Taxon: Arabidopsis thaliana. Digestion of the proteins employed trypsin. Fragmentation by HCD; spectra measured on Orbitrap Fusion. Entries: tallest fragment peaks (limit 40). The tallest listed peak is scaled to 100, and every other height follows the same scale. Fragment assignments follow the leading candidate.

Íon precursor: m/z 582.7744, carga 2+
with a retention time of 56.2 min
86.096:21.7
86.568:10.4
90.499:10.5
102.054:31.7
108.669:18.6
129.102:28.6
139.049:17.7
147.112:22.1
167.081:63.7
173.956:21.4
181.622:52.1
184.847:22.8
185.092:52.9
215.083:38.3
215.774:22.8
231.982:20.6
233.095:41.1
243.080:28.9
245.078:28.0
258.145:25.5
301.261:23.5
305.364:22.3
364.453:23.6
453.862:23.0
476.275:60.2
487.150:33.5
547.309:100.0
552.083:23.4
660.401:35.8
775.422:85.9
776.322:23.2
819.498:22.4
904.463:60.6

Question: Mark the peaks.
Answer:
* 147.112 = y1 +K
* 476.275 = y4 +SLE
* 547.309 = y5 +A
* 660.401 = y6 +I
* 775.422 = y7 +D
* 904.463 = y8 +E
* 776.322 = b7
* 129.102 = y1-H2O
* 258.145 = y2-H2O
* 243.080 = b2-H2O
* 487.150 = b4-H2O
* 102.054 = a1
* 233.095 = a2
* 245.078 = internal ED
* 86.096 = Imm-L/I

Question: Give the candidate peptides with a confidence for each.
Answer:
#1 EMEDIASLEK (0.99)

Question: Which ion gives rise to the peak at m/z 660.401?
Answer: m/z 660.401 corresponds to y6, i.e. the last 6 residues (IASLEK), charge 1+.

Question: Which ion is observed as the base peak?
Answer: m/z 547.309: y5, the last 5 residues (ASLEK), charge 1+.

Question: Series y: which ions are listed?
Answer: y1, y4, y5, y6, y7 and y8.